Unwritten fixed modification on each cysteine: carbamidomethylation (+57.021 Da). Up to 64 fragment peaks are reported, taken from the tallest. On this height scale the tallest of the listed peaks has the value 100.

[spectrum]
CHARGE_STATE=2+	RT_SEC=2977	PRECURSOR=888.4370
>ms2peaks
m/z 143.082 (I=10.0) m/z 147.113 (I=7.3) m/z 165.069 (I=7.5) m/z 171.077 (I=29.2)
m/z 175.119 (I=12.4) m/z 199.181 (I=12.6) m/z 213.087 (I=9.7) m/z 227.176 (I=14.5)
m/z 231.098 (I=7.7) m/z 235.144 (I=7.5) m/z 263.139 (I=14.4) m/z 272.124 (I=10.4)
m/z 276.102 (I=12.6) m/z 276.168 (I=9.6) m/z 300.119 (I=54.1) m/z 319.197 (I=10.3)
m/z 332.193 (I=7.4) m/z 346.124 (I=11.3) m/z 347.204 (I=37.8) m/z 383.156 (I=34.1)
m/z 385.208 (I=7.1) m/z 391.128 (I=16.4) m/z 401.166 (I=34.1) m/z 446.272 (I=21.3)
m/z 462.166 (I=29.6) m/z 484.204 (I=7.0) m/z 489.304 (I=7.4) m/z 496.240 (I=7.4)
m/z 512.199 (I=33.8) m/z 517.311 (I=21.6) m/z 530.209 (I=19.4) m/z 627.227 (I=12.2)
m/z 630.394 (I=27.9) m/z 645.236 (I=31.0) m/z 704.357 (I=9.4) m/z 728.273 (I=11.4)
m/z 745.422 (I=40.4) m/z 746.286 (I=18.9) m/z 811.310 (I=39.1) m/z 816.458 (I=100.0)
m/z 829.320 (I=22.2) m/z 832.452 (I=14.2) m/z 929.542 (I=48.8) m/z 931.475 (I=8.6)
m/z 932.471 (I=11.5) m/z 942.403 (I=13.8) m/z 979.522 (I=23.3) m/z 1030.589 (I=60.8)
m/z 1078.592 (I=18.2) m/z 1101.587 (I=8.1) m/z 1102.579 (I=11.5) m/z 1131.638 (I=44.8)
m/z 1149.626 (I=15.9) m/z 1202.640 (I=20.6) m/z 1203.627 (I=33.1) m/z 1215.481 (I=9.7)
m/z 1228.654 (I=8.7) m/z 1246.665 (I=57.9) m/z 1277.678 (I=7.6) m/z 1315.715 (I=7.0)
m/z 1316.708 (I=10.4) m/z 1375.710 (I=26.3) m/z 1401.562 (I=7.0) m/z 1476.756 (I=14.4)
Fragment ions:
ion	m/z
a2	143.08
b2	171.08
y1	175.12
ET-H2O internal	213.09
ET internal	231.10
a3	272.12
y2	276.17
b3	300.12
TED internal	346.12
y3	347.20
b4-H2O	383.16
b4	401.17
y4	446.27
b5-H2O	512.20
y5	517.31
b5	530.21
b6-H2O	627.23
y6	630.39
b6	645.24
b7-H2O	728.27
y7	745.42
b7	746.29
y8	816.46
b8-H2O	829.32
y9	929.54
b9-H2O	942.40
y10	1030.59
y11	1131.64
y12-H2O	1228.65
y12	1246.67
y13	1375.71
y14	1476.76
Suggested sequence: (+26)-SGETEDTTIADLAVATR
Confidence: 85%
Intensity explained: 68%
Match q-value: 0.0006
From protein: Enolase (eno, P77972)
Organism: Synechocystis sp.
Precursor neutral mass: 1774.859 Da
Order not shown by the fragments: S1-G2

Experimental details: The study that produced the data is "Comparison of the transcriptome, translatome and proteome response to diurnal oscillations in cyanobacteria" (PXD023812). In terms of species, the sample is from Synechocystis sp. PCC 6803 substr. GT-I. Recorded for this sample: strain: PCC 6803 substrain GT-I; material: cells; medium: BG-11; setting: turbidostat photobioreactor, artificial day-night light regime, 7% CO2. The sample was digested using trypsin. MS/MS on Q Exactive HF, fragmentation by HCD.